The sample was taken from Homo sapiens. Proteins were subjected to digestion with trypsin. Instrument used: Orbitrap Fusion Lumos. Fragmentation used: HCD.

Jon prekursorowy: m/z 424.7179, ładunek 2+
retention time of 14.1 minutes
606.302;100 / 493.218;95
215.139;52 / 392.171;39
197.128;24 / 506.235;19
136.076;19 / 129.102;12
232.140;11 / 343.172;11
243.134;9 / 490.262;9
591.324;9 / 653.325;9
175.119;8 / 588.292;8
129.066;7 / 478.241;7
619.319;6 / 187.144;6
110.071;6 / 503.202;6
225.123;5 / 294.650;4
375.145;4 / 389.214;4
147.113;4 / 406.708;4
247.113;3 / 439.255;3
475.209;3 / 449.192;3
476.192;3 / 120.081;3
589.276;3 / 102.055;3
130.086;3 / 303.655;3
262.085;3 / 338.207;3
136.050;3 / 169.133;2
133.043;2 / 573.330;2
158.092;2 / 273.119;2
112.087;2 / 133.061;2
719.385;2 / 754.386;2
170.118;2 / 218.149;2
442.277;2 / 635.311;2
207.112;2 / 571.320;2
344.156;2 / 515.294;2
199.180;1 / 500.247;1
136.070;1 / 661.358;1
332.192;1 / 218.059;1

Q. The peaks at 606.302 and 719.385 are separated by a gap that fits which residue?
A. The gap comes to 113.083. The residue that fits is leucine or isoleucine (L/I), residue mass 113.084.

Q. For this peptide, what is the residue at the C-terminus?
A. R, that is, arginine.

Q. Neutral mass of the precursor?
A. Taking the proton mass 1.00728 off the m/z and then multiplying by 2 gives 847.421 Da.

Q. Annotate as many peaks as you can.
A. y1 (175.12); y2 (232.14); y3 (392.17); y4 (493.22); y4++ (247.11); y5 (606.30); y5++ (303.66); y6 (719.39); b2 (243.13); y1-NH3 (158.09); y3-NH3 (375.15); y4-H2O (475.21); y4-NH3 (476.19); y5-H2O (588.29); y5-NH3 (589.28); y5-H2O++ (294.65); b2-H2O (225.12); b3-H2O (338.21); b4-H2O (439.26); a1 (102.06); a2 (215.14); C(cam)G internal (218.06); TC(cam) internal (262.09); Imm-R-NH3 (112.09); Imm-C(cam) (133.04)

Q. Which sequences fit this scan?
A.
- EILTC(cam)GR (almost certain, 99%)

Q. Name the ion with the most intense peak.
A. m/z 606.302 is assigned as y5, that is, the last 5 residues (LTCGR), charge 1+.

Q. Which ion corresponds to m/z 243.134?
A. You are looking at b2 at m/z 243.134, which corresponds to the first 2 residues (EI), charge 1+.